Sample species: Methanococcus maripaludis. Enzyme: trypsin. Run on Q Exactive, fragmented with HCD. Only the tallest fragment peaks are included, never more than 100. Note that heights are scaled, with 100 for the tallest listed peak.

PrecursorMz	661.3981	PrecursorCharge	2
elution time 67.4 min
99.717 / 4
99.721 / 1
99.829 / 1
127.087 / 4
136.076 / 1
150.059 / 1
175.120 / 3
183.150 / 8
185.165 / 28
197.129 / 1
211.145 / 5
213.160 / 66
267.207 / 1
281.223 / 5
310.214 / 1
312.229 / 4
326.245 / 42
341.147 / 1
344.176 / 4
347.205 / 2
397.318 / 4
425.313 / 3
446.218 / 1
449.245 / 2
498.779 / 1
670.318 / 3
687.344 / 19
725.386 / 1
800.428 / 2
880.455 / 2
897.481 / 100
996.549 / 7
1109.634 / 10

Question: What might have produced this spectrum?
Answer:
1. IVLVPIPNETAR: 99%

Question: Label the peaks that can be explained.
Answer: y1 at 175.120, internal PI-CO at 183.150, a2 at 185.165, internal VP at 197.129, internal PI at 211.145, b2 at 213.160, internal LVP at 310.214, internal VLV at 312.229, b3 at 326.245, internal PNE at 341.147, y6++ at 344.176, y3 at 347.205, a4 at 397.318, b4 at 425.313, y8++ at 449.245, y9++ at 498.779, y6-NH3 at 670.318, y6 at 687.344, y7 at 800.428, y8-NH3 at 880.455, y8 at 897.481, y9 at 996.549, y10 at 1109.634

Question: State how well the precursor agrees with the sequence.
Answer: We calculate m/z 661.3955, so the error is +3.9 ppm.

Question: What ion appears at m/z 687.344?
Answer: The signal at m/z 687.344 corresponds to y6, namely the last 6 residues (PNETAR), charge 1+.

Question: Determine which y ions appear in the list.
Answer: y1, y3, y6, y7, y8, y9 and y10.